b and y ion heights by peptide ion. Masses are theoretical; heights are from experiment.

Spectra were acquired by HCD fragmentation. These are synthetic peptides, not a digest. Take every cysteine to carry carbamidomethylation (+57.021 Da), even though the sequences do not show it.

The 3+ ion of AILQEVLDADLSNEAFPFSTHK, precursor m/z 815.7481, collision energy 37
147.113 4 y1
185.128 53 b2
284.172 27 y2
298.213 11 b3
358.690 6 y6++
385.219 14 y3
426.271 3 b4
432.224 1 y7++
472.251 22 y4
555.314 9 b5
589.285 3 y10++
619.320 10 y5
654.382 7 b6
689.344 2 y12++
716.373 100 y6
767.466 2 b7
863.441 25 y7
882.493 2 b8
934.478 18 y8
953.530 2 b9
1063.521 7 y9
1177.564 8 y10
1264.596 13 y11
1377.680 4 y12
1492.707 3 y13
1563.744 2 y14
1678.771 3 y15
1791.855 1 y16

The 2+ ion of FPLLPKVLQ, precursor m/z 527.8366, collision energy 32
147.076 14 y1
245.128 30 b2
260.160 9 y2
358.213 23 b3
454.302 33 y8++
454.802 27 b8++
471.297 19 b4
584.377 100 y5
697.461 37 y6
810.545 16 y7
907.598 8 y8
908.597 12 b8

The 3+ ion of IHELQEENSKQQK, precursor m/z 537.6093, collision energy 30
147.113 14 y1
251.150 71 b2
275.171 6 y2
309.682 6 y5++
311.171 4 b5++
366.704 12 y6++
380.193 29 b3
403.230 6 y3
431.225 12 y7++
493.277 12 b4
495.746 4 y8++
531.325 8 y4
559.775 12 y9++
616.318 31 y10++
618.357 16 y5
621.336 16 b5
668.828 2 b11++
680.839 100 y11++
732.400 24 y6
732.857 4 b12++
749.368 31 y12++
750.378 20 b6
861.442 12 y7
879.421 6 b7
990.485 14 y8
1118.544 4 y9

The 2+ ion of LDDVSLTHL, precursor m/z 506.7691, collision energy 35
132.102 34 y1
229.118 58 b2
269.161 100 y2
344.145 54 b3
370.208 49 y3
483.293 14 y4
570.325 51 y5
669.393 18 y6
784.420 40 y7
881.436 7 b8
899.447 33 y8

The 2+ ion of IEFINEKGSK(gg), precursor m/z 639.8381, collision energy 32
243.134 100 b2
261.156 20 y1
348.188 7 y2
388.698 1 y6++
390.202 34 b3
405.209 13 y3
445.241 2 y7++
503.286 1 b4
509.764 1 b9++
518.775 7 y8++
533.304 29 y4
583.296 3 y9++
662.347 22 y5
746.372 2 b6
776.390 81 y6
889.474 39 y7
931.488 1 b8
1018.520 8 b9
1036.542 59 y8
1165.585 12 y9

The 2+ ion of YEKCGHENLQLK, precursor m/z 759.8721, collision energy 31
147.113 38 y1
260.197 39 y2
293.113 16 b2
388.255 11 y3
421.208 9 b3
501.340 11 y4
509.706 16 b8++
549.772 11 y9++
566.248 21 b9++
581.239 18 b4
613.819 100 y10++
615.382 17 y5
630.277 38 b10++
678.340 20 y11++
686.819 35 b11++
744.425 21 y6
775.319 15 b6
881.484 17 y7
904.362 14 b7
938.505 42 y8
1018.405 11 b8
1098.536 74 y9
1131.489 18 b9
1226.631 23 y10
1259.547 27 b10
1372.631 10 b11

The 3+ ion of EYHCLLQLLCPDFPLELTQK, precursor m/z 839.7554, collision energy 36
147.113 14 y1
275.171 13 y2
352.147 2 b5++
376.219 37 y3
408.689 7 b6++
414.745 9 y7++
430.172 40 b3
472.718 20 b7++
489.303 37 y4
529.260 9 b8++
585.802 2 b9++
590.203 46 b4
594.319 6 y10++
618.346 33 y5
674.334 3 y11++
703.287 77 b5
731.430 13 y6
816.371 87 b6
828.483 99 y7
944.429 100 b7
975.551 39 y8
1057.514 51 b8
1090.578 11 y9
1170.598 16 b9
1187.631 61 y10
1330.628 4 b10
1347.661 11 y11

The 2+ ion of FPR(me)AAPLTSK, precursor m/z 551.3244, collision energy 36
147.113 66 y1
234.145 100 y2
245.128 3 b2
279.163 9 b5++
327.690 58 b6++
335.193 37 y3
384.232 4 b7++
415.245 7 b3
434.756 9 b8++
477.790 3 y9++
486.282 8 b4
545.329 9 y5
557.319 70 b5
654.372 4 b6
687.404 11 y7
767.456 96 b7
868.504 47 b8
955.536 21 b9

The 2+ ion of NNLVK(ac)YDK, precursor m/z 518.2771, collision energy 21
147.113 15 y1
229.093 68 b2
262.140 6 y2
342.177 46 b3
425.203 18 y3
441.246 6 b4
461.256 12 y7++
595.309 61 y4
694.377 100 y5
774.414 11 b6
807.461 66 y6
921.504 5 y7

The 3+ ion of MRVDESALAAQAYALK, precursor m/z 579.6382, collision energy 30
147.113 19 y1
260.197 12 y2
331.234 9 y3
395.182 8 b7++
451.724 8 b8++
487.242 10 b9++
494.297 12 y4
502.244 2 b4
522.761 2 b10++
565.334 25 y5
586.790 2 b11++
622.309 3 b12++
631.287 5 b5
693.393 27 y6
718.319 13 b6
764.430 50 y7
789.356 100 b7
835.467 49 y8
902.440 37 b8
948.551 9 y9
973.477 14 b9

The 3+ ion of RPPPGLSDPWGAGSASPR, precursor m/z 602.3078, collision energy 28
175.119 2 y1
254.161 14 b2
272.172 5 y2
309.690 2 b6++
323.169 1 y7++
351.214 1 b3
359.204 7 y3
410.719 8 b8++
430.241 13 y4
444.720 2 y9++
459.246 24 b9++
493.246 40 y10++
505.288 7 b5
517.273 17 y5
550.760 1 y11++
552.285 11 b10++
574.294 64 y6
580.796 36 b11++
616.315 24 b12++
618.372 8 b6
644.825 7 b13++
645.331 31 y7
679.328 2 y14++
702.353 100 y8
705.404 9 b7
723.860 1 b15++
727.855 2 y15++
776.381 3 y16++
820.431 81 b8
888.432 16 y9
917.484 19 b9
985.485 11 y10
1103.563 5 b10
1160.585 4 b11